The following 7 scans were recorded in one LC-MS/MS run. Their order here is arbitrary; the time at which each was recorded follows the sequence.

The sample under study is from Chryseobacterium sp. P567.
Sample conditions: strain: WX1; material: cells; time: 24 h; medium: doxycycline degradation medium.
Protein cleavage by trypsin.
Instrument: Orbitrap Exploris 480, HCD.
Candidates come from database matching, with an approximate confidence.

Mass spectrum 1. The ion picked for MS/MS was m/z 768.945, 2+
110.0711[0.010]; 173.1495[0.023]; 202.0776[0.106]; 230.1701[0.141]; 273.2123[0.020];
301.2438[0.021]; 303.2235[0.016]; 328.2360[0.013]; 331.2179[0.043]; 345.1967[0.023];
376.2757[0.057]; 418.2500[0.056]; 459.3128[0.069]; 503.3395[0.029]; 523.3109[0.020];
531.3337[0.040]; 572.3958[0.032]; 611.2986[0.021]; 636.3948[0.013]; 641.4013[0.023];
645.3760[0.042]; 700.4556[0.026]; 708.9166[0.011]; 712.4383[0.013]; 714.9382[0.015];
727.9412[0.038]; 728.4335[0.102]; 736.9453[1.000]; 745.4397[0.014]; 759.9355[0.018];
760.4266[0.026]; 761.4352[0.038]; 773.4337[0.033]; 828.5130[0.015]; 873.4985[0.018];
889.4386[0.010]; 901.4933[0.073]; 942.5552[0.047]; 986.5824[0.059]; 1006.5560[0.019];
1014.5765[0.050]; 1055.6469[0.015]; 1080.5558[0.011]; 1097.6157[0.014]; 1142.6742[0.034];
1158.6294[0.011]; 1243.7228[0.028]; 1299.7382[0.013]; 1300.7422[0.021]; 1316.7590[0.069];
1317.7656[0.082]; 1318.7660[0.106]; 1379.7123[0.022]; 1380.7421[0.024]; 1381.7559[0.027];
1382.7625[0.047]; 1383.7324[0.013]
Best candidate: (+229.16)-TSINQQIM(+15.99)K(+229.16) 99%
What each peak is: 736.9453 precursor-CH4SO++ | 230.1701 cleaved tag | 901.4933 b6 | 459.3128 y2-CH4SO | 986.5824 a7 | 376.2757 y1 | 418.2500 b2 | 1014.5765 b7 | 942.5552 y6-CH4SO | 331.2179 b1 | 645.3760 b4 | 531.3337 b3 | 1142.6742 y8-CH4SO | 773.4337 b5 | 572.3958 y3-CH4SO | 503.3395 a3 | 760.4266 precursor-NH3++ | 700.4556 y4-CH4SO | 523.3109 y2 | 1006.5560 y6 | 759.9355 precursor-H2O++ | 873.4985 a6 | 303.2235 a1 | 1055.6469 y7-CH4SO | 828.5130 y5-CH4SO | 1097.6157 b8-CH4SO | 745.4397 a5 | 636.3948 y3
Retention time: 22.5 min

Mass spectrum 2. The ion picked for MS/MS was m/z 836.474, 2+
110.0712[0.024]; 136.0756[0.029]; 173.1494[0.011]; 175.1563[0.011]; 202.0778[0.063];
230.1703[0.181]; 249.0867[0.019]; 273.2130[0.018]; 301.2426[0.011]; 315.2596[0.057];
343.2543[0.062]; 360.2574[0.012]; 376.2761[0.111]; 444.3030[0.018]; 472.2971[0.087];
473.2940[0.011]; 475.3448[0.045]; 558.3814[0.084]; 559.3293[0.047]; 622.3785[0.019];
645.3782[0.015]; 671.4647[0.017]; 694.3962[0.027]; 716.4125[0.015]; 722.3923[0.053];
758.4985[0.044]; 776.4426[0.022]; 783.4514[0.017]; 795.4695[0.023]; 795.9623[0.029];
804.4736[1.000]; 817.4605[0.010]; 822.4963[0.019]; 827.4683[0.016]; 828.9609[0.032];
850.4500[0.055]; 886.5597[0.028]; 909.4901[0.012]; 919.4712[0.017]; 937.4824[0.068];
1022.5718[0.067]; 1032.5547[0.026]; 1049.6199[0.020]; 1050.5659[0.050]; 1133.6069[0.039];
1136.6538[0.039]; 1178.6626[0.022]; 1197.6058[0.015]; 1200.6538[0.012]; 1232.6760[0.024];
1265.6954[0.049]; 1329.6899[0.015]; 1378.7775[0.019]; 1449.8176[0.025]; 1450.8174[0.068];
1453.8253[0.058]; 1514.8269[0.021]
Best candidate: (+229.16)-IESYQSIM(+15.99)VK(+229.16) 99%
What each peak is: 804.4736 precursor-CH4SO++ | 230.1703 cleaved tag | 376.2761 y1 | 472.2971 b2 | 558.3814 y3-CH4SO | 937.4824 b6 | 1022.5718 a7 | 343.2543 b1 | 315.2596 a1 | 850.4500 b5 | 722.3923 b4 | 1050.5659 b7 | 1265.6954 y9-CH4SO | 559.3293 b3 | 475.3448 y2 | 758.4985 y5-CH4SO | 1136.6538 y8-CH4SO | 1133.6069 b8-CH4SO | 136.0756 imm. Y | 886.5597 y6-CH4SO | 694.3962 a4 | 1032.5547 b7-H2O | 1232.6760 b9-CH4SO | 1049.6199 y7-CH4SO | 822.4963 y5 | 622.3785 y3 | 444.3030 a2 | 919.4712 b6-H2O | 671.4647 y4-CH4SO | 827.4683 precursor-H2O++ | 1329.6899 y9 | 1197.6058 b8 | 909.4901 a6 | 1200.6538 y8
Retention time: 30.9 min

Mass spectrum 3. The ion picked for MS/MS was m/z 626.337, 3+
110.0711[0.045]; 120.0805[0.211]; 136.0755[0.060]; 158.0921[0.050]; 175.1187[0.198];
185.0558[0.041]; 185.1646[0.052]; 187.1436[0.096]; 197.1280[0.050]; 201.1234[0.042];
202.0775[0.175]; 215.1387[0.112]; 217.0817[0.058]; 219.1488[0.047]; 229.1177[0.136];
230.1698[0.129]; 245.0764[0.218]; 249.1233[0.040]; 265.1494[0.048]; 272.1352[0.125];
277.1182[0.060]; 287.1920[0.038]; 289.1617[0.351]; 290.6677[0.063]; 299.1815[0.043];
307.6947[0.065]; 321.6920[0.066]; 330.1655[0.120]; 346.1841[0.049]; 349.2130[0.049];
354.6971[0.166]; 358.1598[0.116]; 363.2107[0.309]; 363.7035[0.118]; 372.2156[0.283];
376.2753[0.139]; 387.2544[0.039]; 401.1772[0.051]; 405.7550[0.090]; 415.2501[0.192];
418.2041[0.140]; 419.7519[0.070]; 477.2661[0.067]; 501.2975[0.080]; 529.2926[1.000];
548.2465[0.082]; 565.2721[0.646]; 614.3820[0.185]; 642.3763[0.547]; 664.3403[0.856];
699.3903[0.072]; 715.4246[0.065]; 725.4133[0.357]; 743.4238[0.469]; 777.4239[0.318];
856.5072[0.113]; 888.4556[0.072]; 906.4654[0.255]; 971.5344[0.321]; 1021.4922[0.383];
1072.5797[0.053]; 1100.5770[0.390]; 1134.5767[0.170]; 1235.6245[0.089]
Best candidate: (+229.16)-GQNLTLDEIVFENR 99%
What each peak is: 529.2926 b3 | 664.3403 y5 | 565.2721 y4 | 642.3763 b4 | 743.4238 b5 | 1100.5770 b8 | 1021.4922 y8 | 725.4133 b5-H2O | 289.1617 y2 | 971.5344 b7 | 777.4239 y6 | 906.4654 y7 | 245.0764 internal DE | 120.0805 imm. F | 175.1187 y1 | 415.2501 b2 | 614.3820 a4 | 1134.5767 y9 | 418.2041 y3 | 229.1177 internal LD | 230.1698 cleaved tag | 272.1352 y2-NH3 | 330.1655 internal TLD | 358.1598 internal LDE | 856.5072 b6 | 215.1387 internal LT | 187.1436 internal LT-CO | 1235.6245 y10 | 548.2465 y4-NH3 | 501.2975 a3 | 888.4556 y7-H2O | 715.4246 a5 | 277.1182 internal FE | 217.0817 internal DE-CO | 1072.5797 a8 | 401.1772 y3-NH3 | 158.0921 y1-NH3 | 197.1280 internal LT-H2O | 201.1234 internal LD-CO | 249.1233 internal FE-CO | 387.2544 a2 | 287.1920 b1
Retention time: 38.6 min

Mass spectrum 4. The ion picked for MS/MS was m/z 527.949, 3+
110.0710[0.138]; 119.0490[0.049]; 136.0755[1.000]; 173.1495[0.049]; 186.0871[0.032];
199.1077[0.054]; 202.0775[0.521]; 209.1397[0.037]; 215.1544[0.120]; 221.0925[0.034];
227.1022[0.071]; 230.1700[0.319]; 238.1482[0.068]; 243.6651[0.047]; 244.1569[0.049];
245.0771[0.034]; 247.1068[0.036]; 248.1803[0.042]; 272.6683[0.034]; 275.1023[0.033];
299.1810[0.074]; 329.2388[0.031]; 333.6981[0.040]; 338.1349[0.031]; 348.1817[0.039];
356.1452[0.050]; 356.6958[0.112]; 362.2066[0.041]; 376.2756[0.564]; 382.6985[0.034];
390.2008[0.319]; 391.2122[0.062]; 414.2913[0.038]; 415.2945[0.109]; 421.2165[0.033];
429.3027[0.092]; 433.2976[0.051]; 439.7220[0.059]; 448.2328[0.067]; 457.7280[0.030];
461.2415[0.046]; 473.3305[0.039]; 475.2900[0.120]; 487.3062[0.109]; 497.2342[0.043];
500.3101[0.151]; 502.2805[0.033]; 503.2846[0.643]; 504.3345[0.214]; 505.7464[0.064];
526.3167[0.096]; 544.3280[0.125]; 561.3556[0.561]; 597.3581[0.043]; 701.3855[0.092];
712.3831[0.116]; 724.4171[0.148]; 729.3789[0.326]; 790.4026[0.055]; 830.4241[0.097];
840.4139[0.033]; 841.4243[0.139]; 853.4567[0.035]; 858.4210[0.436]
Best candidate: (+229.16)-C(+57.02)LPEEYGQK(+229.16) 99%
What each peak is: 136.0755 imm. Y | 503.2846 b2 | 376.2756 y1 | 561.3556 y3 | 858.4210 b5 | 729.3789 b4 | 230.1700 cleaved tag | 390.2008 b1 | 504.3345 y2 | 724.4171 y4 | 544.3280 y3-NH3 | 475.2900 a2 | 487.3062 y2-NH3 | 830.4241 a5 | 701.3855 a4 | 227.1022 internal PE | 199.1077 internal PE-CO | 356.1452 internal PEE | 244.1569 y2-NH3++ | 362.2066 a1 | 853.4567 y5 | 221.0925 internal YG | 272.6683 y3-NH3++ | 840.4139 b5-H2O | 186.0871 internal GQ | 338.1349 internal PEE-H2O
Retention time: 25.1 min

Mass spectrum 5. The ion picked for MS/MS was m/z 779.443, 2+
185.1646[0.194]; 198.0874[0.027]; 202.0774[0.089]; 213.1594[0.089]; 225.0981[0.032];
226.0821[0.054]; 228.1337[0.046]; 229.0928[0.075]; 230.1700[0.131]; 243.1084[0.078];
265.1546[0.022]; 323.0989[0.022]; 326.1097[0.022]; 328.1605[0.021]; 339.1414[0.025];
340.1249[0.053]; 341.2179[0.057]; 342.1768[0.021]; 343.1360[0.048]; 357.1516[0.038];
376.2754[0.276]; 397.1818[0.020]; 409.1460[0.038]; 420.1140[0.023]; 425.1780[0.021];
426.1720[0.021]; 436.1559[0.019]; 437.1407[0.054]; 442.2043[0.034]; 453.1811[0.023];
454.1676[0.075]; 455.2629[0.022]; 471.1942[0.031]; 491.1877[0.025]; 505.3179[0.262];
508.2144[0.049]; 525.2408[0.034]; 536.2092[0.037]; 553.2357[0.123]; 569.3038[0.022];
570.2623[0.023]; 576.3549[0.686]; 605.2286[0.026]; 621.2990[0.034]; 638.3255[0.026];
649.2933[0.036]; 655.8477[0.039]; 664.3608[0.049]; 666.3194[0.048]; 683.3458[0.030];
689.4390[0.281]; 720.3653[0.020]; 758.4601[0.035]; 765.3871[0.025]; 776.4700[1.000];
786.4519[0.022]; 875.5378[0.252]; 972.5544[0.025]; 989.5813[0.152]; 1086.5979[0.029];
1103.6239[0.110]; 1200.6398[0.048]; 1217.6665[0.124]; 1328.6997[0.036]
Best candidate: LVQNNNVSIAEK(+229.16) 99%
What each peak is: 776.4700 y5 | 576.3549 y3 | 689.4390 y4 | 376.2754 y1 | 505.3179 y2 | 875.5378 y6 | 185.1646 a2 | 989.5813 y7 | 230.1700 cleaved tag | 1217.6665 y9 | 1103.6239 y8 | 213.1594 b2 | 243.1084 internal QN | 229.0928 internal NN | 341.2179 b3 | 664.3608 y10-H2O++ | 1200.6398 y9-NH3 | 666.3194 b6-NH3 | 343.1360 internal NNN | 228.1337 internal VQ | 357.1516 internal QNN | 1328.6997 y10-NH3 | 758.4601 y5-H2O | 442.2043 internal NNNV | 471.1942 internal QNNN | 683.3458 b6 | 1086.5979 y8-NH3 | 972.5544 y7-NH3 | 765.3871 b7-NH3 | 455.2629 b4 | 569.3038 b5 | 328.1605 internal NNV | 342.1768 internal VQN
Retention time: 20.2 min

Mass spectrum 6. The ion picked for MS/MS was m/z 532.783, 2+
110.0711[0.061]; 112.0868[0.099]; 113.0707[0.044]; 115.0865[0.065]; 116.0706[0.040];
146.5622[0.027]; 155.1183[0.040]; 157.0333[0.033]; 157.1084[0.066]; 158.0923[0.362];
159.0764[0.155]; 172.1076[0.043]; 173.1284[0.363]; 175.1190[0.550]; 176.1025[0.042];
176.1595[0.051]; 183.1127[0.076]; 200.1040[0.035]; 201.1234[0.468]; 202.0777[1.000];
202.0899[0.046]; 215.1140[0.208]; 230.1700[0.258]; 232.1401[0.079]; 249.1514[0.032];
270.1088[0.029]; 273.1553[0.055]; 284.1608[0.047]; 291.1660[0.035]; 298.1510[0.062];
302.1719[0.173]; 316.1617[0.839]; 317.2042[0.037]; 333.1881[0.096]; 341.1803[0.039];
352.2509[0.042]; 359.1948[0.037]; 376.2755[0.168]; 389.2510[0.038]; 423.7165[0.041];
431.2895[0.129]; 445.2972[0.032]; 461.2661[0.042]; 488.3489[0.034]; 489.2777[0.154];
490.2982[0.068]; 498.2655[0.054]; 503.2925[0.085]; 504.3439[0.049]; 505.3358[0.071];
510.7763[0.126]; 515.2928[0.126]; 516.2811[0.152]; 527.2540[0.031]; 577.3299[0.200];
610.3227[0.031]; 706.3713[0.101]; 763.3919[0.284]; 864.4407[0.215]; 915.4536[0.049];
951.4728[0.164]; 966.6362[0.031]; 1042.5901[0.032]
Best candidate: LSTGESTITR 99%
What each peak is: 175.1190 y1 | 201.1234 b2 | 173.1284 a2 | 158.0923 y1-NH3 | 763.3919 y7 | 864.4407 y8 | 577.3299 y5 | 302.1719 b3 | 951.4728 y9 | 706.3713 y6 | 112.0868 imm. R-NH3 | 183.1127 b2-H2O | 490.2982 y4 | 157.1084 y1-H2O | 284.1608 b3-H2O | 423.7165 y8-H2O++ | 341.1803 b4-H2O | 389.2510 y3 | 359.1948 b4
Retention time: 10.8 min

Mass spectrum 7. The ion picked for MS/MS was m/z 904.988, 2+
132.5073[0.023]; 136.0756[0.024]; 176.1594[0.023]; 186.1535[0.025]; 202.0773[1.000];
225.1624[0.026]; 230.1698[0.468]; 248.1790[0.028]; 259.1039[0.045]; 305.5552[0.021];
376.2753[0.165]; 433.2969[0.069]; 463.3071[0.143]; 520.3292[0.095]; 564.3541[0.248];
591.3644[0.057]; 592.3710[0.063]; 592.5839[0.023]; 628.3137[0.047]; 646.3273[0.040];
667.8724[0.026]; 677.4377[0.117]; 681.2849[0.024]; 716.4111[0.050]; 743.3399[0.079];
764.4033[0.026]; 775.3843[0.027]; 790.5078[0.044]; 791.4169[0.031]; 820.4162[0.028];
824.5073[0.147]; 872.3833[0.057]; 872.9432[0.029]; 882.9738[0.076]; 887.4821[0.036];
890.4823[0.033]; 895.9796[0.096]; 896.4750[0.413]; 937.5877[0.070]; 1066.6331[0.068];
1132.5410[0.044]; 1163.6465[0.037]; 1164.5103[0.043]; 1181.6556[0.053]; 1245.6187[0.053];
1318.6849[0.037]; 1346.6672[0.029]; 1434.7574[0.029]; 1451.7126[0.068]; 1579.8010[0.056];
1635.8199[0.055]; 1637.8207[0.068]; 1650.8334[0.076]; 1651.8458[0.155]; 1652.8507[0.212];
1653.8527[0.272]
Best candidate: NSGVNRDELFITSK(+229.16) 99%
What each peak is: 230.1698 cleaved tag | 896.4750 precursor-NH3++ | 564.3541 y3 | 376.2753 y1 | 824.5073 y5 | 463.3071 y2 | 677.4377 y4 | 895.9796 precursor-H2O++ | 743.3399 b7 | 937.5877 y6 | 1066.6331 y7 | 872.3833 b8 | 1245.6187 b11 | 1181.6556 y8 | 628.3137 b6 | 259.1039 b3 | 1132.5410 b10 | 1163.6465 y8-H2O | 1346.6672 b12
Retention time: 26.9 min